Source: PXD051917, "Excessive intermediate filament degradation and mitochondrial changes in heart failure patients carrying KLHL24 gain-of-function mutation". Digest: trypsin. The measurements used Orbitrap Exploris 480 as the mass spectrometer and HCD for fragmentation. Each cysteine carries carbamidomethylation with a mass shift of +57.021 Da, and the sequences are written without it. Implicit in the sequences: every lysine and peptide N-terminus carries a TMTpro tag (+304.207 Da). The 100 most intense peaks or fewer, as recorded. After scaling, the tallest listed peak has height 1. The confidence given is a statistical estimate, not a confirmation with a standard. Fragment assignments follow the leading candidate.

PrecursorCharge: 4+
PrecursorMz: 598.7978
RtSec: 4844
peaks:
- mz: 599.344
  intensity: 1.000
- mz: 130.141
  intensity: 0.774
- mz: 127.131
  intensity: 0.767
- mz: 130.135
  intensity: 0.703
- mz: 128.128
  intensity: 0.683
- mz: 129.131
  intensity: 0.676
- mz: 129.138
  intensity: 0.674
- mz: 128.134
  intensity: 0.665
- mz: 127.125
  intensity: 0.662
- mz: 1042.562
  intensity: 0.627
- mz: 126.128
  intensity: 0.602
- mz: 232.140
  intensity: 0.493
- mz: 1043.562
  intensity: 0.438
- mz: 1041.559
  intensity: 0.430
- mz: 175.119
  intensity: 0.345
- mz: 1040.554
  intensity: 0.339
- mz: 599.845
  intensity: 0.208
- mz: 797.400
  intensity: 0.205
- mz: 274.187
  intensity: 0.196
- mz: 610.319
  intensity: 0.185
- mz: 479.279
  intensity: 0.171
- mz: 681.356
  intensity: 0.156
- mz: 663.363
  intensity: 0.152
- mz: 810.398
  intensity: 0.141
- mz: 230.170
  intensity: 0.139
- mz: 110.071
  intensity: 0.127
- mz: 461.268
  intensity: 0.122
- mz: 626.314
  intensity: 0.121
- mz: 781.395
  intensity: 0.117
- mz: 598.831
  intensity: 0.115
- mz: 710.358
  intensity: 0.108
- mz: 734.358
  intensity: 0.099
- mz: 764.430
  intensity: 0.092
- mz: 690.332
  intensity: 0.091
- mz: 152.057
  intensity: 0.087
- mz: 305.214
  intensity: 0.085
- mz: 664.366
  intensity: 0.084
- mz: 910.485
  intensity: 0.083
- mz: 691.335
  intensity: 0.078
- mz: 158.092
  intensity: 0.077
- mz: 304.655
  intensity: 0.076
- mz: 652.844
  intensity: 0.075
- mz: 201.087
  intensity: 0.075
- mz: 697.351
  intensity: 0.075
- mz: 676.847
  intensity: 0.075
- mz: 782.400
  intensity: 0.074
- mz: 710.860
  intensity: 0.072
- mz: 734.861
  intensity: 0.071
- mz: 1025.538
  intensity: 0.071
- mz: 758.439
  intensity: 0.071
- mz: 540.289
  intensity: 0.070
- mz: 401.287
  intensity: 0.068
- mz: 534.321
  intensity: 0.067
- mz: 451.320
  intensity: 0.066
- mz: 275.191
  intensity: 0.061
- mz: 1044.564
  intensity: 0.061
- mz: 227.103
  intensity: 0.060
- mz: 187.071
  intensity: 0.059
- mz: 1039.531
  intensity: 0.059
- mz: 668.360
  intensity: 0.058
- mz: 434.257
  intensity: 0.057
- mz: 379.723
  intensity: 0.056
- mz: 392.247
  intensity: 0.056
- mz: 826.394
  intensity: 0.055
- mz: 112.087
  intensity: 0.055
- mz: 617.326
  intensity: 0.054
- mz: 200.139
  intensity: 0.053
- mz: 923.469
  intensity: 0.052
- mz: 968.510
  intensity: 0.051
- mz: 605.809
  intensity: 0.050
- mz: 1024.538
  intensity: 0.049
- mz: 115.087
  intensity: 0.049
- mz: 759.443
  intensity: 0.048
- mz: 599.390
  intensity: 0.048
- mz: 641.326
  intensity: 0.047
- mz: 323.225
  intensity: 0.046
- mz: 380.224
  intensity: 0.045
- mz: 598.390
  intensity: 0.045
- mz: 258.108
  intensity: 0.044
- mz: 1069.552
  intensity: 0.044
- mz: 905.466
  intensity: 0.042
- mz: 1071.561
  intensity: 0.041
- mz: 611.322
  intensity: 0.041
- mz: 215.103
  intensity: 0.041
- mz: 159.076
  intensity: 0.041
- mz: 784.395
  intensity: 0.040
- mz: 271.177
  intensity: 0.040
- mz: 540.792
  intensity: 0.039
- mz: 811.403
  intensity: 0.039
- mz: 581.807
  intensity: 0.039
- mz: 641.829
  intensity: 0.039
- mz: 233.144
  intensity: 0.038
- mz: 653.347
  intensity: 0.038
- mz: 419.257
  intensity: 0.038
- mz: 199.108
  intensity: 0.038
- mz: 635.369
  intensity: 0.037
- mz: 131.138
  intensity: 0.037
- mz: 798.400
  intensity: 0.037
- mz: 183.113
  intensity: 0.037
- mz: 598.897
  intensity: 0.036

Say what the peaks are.
y(1) +R (175.119); y(2) +G (232.140); y(7) (781.395); y(10)^2 +AAR (540.289); y(11)^2 +M (605.809); y(12)^2 +A (641.326); y(13)^2 +A (676.847); y(14)^2 +D (734.358); b(1) +S (392.247); b(2) +S (479.279); b(3) +M(+15.99) (626.314); b(4) +A (697.351); b(5) +E (826.394); y(1)-NH3 (158.092); b(2)-H2O (461.268); a(5) (798.400); internal-DAA (258.108); Imm-H (110.071); Imm-R-NH3 (112.087); intact tag (305.214); reporter (126.128); reporter (127.125); reporter (127.131); reporter (128.128); reporter (128.134); reporter (129.131); reporter (129.138); reporter (130.135); reporter (130.141); reporter (131.138); y(2) isotope (233.144); y(10)^2 isotope (540.792); y(12)^2 isotope (641.829); y(14)^2 isotope (734.861); y(7) isotope (782.400)

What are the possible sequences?
SSM(+15.99)AEVDAAMAARPHSIDGR
ID confidence: 98%

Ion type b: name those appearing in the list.
b1, b2, b3, b4 and b5.

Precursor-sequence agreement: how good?
Calculated m/z 598.7972 implies an error of +1.1 ppm.

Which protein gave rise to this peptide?
Heterogeneous nuclear ribonucleoproteins A2/B1 (HNRNPA2B1, P22626), residues 70 to 89.